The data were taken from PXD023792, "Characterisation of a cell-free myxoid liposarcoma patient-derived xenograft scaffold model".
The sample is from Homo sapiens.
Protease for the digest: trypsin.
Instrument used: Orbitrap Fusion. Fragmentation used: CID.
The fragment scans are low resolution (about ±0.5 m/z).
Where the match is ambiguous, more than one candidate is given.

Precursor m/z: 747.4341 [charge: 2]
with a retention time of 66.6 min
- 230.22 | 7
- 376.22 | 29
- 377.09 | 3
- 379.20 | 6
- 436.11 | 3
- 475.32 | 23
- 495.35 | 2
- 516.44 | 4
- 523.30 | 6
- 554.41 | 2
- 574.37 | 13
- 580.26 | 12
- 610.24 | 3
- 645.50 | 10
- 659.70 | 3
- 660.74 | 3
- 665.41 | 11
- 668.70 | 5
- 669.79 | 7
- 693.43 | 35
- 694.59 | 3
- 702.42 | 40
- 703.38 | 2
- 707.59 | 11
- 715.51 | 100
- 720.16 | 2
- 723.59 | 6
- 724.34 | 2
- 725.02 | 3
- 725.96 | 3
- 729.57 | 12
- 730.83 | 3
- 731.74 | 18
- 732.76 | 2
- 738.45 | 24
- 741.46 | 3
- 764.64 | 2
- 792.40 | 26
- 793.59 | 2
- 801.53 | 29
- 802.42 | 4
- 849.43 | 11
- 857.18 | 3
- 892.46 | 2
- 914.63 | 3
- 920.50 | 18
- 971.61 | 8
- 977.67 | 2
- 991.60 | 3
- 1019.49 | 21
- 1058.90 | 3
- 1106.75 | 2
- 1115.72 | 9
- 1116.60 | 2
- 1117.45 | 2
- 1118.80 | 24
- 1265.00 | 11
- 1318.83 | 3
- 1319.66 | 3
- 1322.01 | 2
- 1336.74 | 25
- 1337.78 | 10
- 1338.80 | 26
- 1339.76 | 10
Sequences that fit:
1. [TMT6plex]-C[Methylthio]GSGIVGAVVK[TMT6plex] (0.99)
Formula: C59[13C]8H118N14[15N]2O17S2; Calculated monoisotopic mass: 1492.8511 Da; Error: +1.7 ppm; Bond coverage: 10 of 10; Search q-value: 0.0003; Organism: Homo sapiens; Precursor neutral mass: 1492.854 Da; Residues whose order the peaks leave open: none
Explained peaks:
- 230.22 | 7 [?]
- 376.22 | 29 [y1]
- 377.09 | 3 [y1 M+1]
- 379.20 | 6 [b1]
- 436.11 | 3 [b2]
- 475.32 | 23 [y2]
- 495.35 | 2 [a3]
- 516.44 | 4 [?]
- 523.30 | 6 [b3]
- 554.41 | 2 [?]
- 574.37 | 13 [y3]
- 580.26 | 12 [b4]
- 610.24 | 3 [?]
- 645.50 | 10 [y4]
- 659.70 | 3 [?]
- 660.74 | 3 [?]
- 665.41 | 11 [?]
- 668.70 | 5 [?]
- 669.79 | 7 [?]
- 693.43 | 35 [b5]
- 694.59 | 3 [b5 M+1]
- 702.42 | 40 [y5]
- 703.38 | 2 [y5 M+1]
- 707.59 | 11 [?]
- 715.51 | 100 [?]
- 720.16 | 2 [?]
- 723.59 | 6 [?]
- 724.34 | 2 [?]
- 725.02 | 3 [?]
- 725.96 | 3 [?]
- 729.57 | 12 [?]
- 730.83 | 3 [?]
- 731.74 | 18 [?]
- 732.76 | 2 [?]
- 738.45 | 24 [prec-H2O²⁺]
- 741.46 | 3 [?]
- 764.64 | 2 [?]
- 792.40 | 26 [b6]
- 793.59 | 2 [b6 M+1]
- 801.53 | 29 [y6]
- 802.42 | 4 [y6 M+1]
- 849.43 | 11 [b7]
- 857.18 | 3 [?]
- 892.46 | 2 [a8]
- 914.63 | 3 [y7]
- 920.50 | 18 [b8]
- 971.61 | 8 [y8]
- 977.67 | 2 [?]
- 991.60 | 3 [a9]
- 1019.49 | 21 [b9]
- 1058.90 | 3 [?]
- 1106.75 | 2 [?]
- 1115.72 | 9 [y10]
- 1116.60 | 2 [y10 M+1]
- 1117.45 | 2 [?]
- 1118.80 | 24 [?]
- 1265.00 | 11 [?]
- 1318.83 | 3 [?]
- 1319.66 | 3 [?]
- 1322.01 | 2 [?]
- 1336.74 | 25 [?]
- 1337.78 | 10 [?]
- 1338.80 | 26 [?]
- 1339.76 | 10 [?]